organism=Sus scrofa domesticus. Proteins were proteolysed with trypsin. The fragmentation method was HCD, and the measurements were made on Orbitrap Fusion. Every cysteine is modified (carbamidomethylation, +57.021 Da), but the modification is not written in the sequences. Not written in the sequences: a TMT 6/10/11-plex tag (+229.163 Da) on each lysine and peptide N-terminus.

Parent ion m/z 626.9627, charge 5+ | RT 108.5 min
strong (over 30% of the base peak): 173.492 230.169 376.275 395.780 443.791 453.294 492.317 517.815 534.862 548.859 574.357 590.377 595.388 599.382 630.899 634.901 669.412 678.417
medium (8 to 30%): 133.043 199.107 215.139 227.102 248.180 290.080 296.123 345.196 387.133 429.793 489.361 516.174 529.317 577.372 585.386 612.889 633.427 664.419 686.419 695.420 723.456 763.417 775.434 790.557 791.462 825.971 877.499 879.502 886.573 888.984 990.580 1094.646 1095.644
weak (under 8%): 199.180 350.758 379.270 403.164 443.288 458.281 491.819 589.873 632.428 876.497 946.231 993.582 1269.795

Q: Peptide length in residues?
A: Its length is 20 residues.

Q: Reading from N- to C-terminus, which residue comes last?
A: K = lysine.

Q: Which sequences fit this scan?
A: LKGEPLTASPECEIIEDGKK [firm, 99%]

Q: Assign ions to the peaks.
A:
133.04: immonium C(cam)
199.11: internal EP-CO
215.14: internal LT
227.10: internal EP
230.17: whole tag
290.08: internal EC
350.76: b2^2
376.28: y1
379.27: b3^2
387.13: internal PEC
395.78: y3^2
403.16: internal CEI
443.79: b4^2
453.29: y4^2
492.32: b5^2
516.17: internal PECE
517.82: y5^2
548.86: b6^2
574.36: y6^2
590.38: b7-H2O^2
599.38: b7^2
630.90: y7^2
634.90: b8^2
669.41: b9-H2O^2
678.42: b9^2
686.42: y8-H2O^2
695.42: y8^2
775.43: y9^2
790.56: y3
791.46: b11^2
886.57: b4